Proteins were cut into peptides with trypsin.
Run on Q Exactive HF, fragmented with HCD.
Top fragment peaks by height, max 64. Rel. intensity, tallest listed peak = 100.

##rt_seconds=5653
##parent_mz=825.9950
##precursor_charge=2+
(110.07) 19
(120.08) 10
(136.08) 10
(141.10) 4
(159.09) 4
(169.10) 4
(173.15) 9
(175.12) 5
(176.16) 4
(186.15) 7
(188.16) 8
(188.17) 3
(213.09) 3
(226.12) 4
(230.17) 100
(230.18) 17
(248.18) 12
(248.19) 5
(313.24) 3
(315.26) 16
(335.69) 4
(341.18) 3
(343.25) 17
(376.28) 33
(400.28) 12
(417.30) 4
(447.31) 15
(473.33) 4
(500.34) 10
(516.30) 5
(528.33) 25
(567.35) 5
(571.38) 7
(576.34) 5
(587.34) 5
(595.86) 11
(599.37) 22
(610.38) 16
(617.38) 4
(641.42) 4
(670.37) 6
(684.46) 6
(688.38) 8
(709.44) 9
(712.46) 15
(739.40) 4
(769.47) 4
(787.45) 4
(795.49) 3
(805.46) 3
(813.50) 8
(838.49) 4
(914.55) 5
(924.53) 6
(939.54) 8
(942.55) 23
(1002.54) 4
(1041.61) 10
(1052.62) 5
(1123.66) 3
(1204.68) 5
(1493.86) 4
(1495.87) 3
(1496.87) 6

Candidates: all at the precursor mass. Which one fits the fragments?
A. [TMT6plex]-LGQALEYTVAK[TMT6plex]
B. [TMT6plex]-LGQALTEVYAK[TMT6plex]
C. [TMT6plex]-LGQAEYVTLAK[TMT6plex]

B, sequence [TMT6plex]-LGQALTEVYAK[TMT6plex]. b and y ion matches: 11 for A, 17 for B and 9 for C.

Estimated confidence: confident
What each peak is: 136.08 = imm Y, 230.17 = whole tag, 315.26 = a1, 343.25 = b1, 376.28 = y1, 400.28 = b2, 447.31 = y2, 500.34 = a3, 528.33 = b3, 571.38 = a4, 599.37 = b4, 610.38 = y3, 684.46 = a5, 709.44 = y4, 712.46 = b5, 795.49 = b6-H2O, 813.50 = b6, 838.49 = y5, 914.55 = a7, 924.53 = b7-H2O, 939.54 = y6, 942.55 = b7, 1041.61 = b8, 1052.62 = y7, 1123.66 = y8, 1204.68 = b9